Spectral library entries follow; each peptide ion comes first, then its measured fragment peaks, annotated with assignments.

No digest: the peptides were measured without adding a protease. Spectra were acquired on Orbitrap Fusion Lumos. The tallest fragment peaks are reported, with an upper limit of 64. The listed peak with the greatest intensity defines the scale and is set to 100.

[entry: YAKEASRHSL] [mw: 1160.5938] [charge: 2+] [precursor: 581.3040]
| M/Z | intensity | annotation |
| ---: | ---: | ---: |
| 1161.597 | 100 | p+ |
| 1125.561 | 3 |  |
| 1059.523 | 1 |  |
| 1048.512 | 9 |  |
| 1030.499 | 5 | b9+ |
| 1019.994 | 1 |  |
| 1019.833 | 1 |  |
| 998.535 | 20 | y9+ |
| 927.499 | 42 | y8+ |
| 915.480 | 1 |  |
| 910.473 | 4 | y8-NH3+ |
| 836.543 | 1 |  |
| 806.416 | 1 | b7+ |
| 799.403 | 26 | y7+ |
| 781.830 | 1 |  |
| 781.391 | 2 | y7-H2O+ |
| 693.800 | 1 |  |
| 681.794 | 1 |  |
| 670.361 | 14 | y6+ |
| 599.324 | 5 | y5+ |
| 572.791 | 8 | p-NH3++ |
| 572.298 | 6 | p-H2O++ |
| 571.738 | 1 |  |
| 565.649 | 2 |  |
| 533.654 | 9 |  |
| 530.268 | 1 |  |
| 512.293 | 1 | y4+ |
| 501.655 | 2 |  |
| 498.136 | 1 |  |
| 492.244 | 3 | b4+ |
| 482.253 | 2 |  |
| 472.240 | 3 | b8++ |
| 458.242 | 3 |  |
| 455.246 | 1 | y8-H2O++ |
| 407.710 | 1 |  |
| 235.106 | 2 | b2+ |
| 226.154 | 4 |  |
| 219.133 | 1 | y2+ |
| 207.112 | 4 | a2+ |
| 200.139 | 4 | internal-AK |
| 178.150 | 2 |  |
| 147.112 | 1 |  |
| 136.075 | 4 | imm. Y |
| 129.102 | 27 |  |
| 110.071 | 1 | imm. H |
Posterior probability: 0.99